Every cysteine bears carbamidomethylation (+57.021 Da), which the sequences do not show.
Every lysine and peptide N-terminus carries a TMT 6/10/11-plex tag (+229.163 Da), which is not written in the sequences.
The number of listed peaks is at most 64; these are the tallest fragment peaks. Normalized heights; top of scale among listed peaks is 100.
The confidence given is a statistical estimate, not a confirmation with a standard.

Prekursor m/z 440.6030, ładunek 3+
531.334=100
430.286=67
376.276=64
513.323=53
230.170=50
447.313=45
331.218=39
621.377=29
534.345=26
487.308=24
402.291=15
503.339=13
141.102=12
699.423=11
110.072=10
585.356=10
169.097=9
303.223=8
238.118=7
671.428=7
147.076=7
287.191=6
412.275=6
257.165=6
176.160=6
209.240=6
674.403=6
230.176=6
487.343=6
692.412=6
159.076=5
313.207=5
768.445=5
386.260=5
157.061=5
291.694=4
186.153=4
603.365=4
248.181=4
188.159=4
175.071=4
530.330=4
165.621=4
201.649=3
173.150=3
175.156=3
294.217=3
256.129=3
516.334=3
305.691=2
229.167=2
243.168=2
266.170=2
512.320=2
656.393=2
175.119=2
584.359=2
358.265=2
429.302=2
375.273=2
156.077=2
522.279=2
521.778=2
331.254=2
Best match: TVTPASSAK [confident]
Formula: C52[13C]8H104N12[15N]2O18
Calculated mass: 1318.7862 Da
Error: +0.7 ppm
Bonds covered: 8 of 8
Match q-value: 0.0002
From protein: Dihydropyrimidinase-related protein 2 (DPYSL2, Q16555)
Location: 512-520
Protein's organism: Homo sapiens
Neutral mass: 1318.787 Da
Matched peaks:
ion	m/z
int PA-CO	141.102
int SS-CO	147.076
int SS-H2O	157.061
int AS	159.076
int PA	169.097
int SS	175.071
tag ion	230.170
int PAS-H2O	238.118
int PAS	256.129
a1	303.223
b1	331.218
y1-H2O	358.265
y1	376.276
a2	402.291
b2-H2O	412.275
y2-H2O	429.302
b2	430.286
y2	447.313
a3	503.339
b3-H2O	513.323
y3-H2O	516.334
b3	531.334
y3	534.345
y4-H2O	603.365
y4	621.377
a5	671.428
y5-H2O	674.403
y5	692.412
b5	699.423
b6-H2O	768.445

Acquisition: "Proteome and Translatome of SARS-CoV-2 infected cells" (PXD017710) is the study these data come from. The biological material was derived from Homo sapiens. enzyme=trypsin. Instrument used: Q Exactive HF. Fragmentation used: HCD.